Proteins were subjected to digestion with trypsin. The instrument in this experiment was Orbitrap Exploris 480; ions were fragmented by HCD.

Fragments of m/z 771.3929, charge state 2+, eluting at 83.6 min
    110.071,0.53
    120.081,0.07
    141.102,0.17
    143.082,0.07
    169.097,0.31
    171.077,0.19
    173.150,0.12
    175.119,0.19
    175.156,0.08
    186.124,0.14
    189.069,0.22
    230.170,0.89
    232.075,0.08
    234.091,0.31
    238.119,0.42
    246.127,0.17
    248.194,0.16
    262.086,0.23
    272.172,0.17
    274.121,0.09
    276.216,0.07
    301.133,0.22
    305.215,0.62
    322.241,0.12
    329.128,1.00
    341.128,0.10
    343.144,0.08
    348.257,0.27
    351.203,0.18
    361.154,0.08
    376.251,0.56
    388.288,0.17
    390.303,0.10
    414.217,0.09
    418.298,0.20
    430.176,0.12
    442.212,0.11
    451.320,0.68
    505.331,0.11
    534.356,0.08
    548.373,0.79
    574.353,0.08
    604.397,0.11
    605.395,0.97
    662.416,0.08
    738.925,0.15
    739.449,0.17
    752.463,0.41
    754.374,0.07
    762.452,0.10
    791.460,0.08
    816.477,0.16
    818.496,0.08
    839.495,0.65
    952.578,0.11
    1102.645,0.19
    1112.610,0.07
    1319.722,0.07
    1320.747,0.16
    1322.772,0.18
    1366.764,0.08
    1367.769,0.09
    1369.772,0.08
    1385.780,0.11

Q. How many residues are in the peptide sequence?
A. 11 residues in total.

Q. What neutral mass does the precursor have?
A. Applying (m/z − 1.00728) × 2 yields 1540.771 Da.

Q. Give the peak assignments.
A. 451.320 is y1+ +K(tmtpro), 548.373 is y2+ +P, 605.395 is y3+ +G, 752.463 is y4+ +F, 839.495 is y5+ +S, 952.578 is y6+ +I, 1112.610 is y7+ +C(cam), 262.086 is b2+ +C(cam)T, 430.176 is b4+ +PA, 341.128 is b3-H2O+, 234.091 is a2+, 329.128 is int PAC(cam), 343.144 is int C(cam)IS-H2O, 361.154 is int C(cam)IS, 442.212 is int PAC(cam)I, 120.081 is F immonium, 305.215 is cleaved tag

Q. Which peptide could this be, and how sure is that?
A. C(cam)TPAC(cam)ISFGPK(tmtpro)
Confidence in the match: 99%